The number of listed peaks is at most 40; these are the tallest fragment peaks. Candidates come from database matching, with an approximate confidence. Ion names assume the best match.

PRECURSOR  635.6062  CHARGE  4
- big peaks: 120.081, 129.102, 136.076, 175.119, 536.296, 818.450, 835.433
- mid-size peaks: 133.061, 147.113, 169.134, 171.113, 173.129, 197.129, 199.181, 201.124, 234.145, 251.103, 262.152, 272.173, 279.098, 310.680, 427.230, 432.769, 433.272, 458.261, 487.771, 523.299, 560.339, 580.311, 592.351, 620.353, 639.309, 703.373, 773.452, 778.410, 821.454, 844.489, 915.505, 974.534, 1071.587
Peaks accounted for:
  175.119 y1
  818.450 y8
  620.353 y6
  272.173 y2
  523.299 y5
  310.680 y6(2+)
  821.454 b10
  580.311 b7
  458.261 y9(2+)
  915.505 y9
  262.152 y5(2+)
  171.113 a2
Proposed peptide: TPPAAAALGAPPPLVTAAGPPTPPGPPR
Match confidence: highly likely, 90%
Alternatives: none found
Chemical formula: C117H187N31O32 | Calculated mass: 2538.3958 Da | Mass error: -0.1 ppm | Cleavages seen: 8 of 27 | Observed mass: 2538.396 Da

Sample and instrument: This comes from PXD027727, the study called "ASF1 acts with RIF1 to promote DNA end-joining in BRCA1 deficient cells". The sample was prepared from Homo sapiens. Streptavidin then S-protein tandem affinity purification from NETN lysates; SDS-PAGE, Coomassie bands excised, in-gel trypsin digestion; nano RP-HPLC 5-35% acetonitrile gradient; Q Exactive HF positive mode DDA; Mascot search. Conditions of this sample: strain: HEK293T; material: cells; genotype: overexpression of SFB-tagged ASF1B; treatment: bait: SFB-ASF1B; extract: tandem affinity purification. Cleaved with trypsin. How were the spectra acquired? On Q Exactive HF, using HCD.